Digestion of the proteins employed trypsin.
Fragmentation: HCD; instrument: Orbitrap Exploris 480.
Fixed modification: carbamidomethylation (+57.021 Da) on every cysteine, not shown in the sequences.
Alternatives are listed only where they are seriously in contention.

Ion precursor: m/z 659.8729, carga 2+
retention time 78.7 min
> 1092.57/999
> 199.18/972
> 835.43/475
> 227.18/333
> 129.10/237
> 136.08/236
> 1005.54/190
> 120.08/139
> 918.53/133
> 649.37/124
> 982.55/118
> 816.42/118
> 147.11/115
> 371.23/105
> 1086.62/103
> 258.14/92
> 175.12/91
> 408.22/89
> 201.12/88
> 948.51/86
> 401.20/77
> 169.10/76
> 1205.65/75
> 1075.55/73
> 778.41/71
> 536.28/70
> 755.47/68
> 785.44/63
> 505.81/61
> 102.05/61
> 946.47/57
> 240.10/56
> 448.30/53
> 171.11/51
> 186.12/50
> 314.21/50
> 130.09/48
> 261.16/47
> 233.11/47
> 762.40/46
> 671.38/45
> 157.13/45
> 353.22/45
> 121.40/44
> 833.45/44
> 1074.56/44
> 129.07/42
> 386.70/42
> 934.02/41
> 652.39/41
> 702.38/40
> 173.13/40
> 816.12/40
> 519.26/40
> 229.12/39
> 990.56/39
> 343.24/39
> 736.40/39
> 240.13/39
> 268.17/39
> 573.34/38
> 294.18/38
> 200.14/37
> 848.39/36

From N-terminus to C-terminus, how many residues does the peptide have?
Its length is 12 residues.

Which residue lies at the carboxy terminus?
Lysine, symbol K.

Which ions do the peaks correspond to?
1092.57 is y10 | 199.18 is a2 | 835.43 is y7 | 227.18 is b2 | 129.10 is y1-H2O | 1005.54 is y9 | 120.08 is imm(F) | 649.37 is y5 | 147.11 is y1 | 371.23 is b4 | 258.14 is internal ISG | 408.22 is y3 | 201.12 is internal IS | 948.51 is y8 | 1205.65 is y11 | 1075.55 is y10-NH3 | 778.41 is y6 | 536.28 is y4 | 102.05 is imm(E) | 171.11 is internal GL | 314.21 is b3 | 130.09 is y1-NH3 | 353.22 is b4-H2O | 1074.56 is y10-H2O | 173.13 is internal IS-CO | 519.26 is y4-NH3 | 343.24 is a4 | 240.13 is internal ISG-H2O | 294.18 is y2

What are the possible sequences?
* IISGLGELQNFK [99%]

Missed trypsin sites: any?
Missed cleavages: none.

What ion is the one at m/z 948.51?
Assignment for m/z 948.51: y8, i.e. the last 8 residues (LGELQNFK), charge 1+.

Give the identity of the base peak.
m/z 1092.57 is assigned as y10, that is, the last 10 residues (SGLGELQNFK), charge 1+.